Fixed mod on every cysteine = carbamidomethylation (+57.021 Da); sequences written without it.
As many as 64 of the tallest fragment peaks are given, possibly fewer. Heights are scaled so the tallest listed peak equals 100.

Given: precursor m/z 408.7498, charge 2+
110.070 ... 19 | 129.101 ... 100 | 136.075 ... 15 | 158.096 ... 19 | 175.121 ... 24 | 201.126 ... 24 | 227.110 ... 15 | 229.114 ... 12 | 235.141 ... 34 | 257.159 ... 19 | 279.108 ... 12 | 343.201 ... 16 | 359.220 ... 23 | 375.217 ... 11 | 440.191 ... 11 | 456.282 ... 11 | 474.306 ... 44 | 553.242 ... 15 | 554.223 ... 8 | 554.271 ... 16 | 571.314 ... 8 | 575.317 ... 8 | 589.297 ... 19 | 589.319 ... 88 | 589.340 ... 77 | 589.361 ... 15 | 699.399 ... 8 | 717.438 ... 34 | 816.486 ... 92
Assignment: VKDLSVR 99%
Formula: C35H65N11O11
Calculated mass: 815.4865 Da
Precursor mass error: -1.8 ppm
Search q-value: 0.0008
Neutral mass: 815.485 Da
Fragment matches: y1 (175.12), y4 (474.31), y5 (589.34), y6 (717.44), y6 2+ (359.22), b3 (343.20), b4 (456.28), y1-NH3 (158.10), y2-NH3 (257.16), y5-H2O (571.31)

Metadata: Sample details: organism: Mycobacterium bovis BCG; medium: Sauton medium; extract: SDS-PAGE gel band, in-gel trypsin digest. The digest was prepared with trypsin. These spectra were measured on TripleTOF 5600.